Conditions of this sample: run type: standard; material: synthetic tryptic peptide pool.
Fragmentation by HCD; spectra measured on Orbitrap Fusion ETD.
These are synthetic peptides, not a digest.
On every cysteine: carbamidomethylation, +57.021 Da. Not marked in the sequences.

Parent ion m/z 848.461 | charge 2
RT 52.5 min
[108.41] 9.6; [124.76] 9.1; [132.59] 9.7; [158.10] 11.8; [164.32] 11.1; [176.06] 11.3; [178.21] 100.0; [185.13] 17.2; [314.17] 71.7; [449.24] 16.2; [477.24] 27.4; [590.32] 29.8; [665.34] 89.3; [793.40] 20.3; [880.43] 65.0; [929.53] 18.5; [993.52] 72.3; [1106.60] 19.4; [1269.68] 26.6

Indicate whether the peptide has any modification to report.
Yes. To report: oxidation on M12.

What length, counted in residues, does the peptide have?
14 amino acid residues.

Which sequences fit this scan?
IAEIYILSQPFM(ox)VR - 0.98

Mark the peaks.
665.34 -> y5, 793.40 -> y6, 880.43 -> y7, 993.52 -> y8, 1106.60 -> y9, 1269.68 -> y10, 185.13 -> b2, 314.17 -> b3, 590.32 -> b5, 477.24 -> int. AEIY

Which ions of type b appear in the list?
b2, b3 and b5.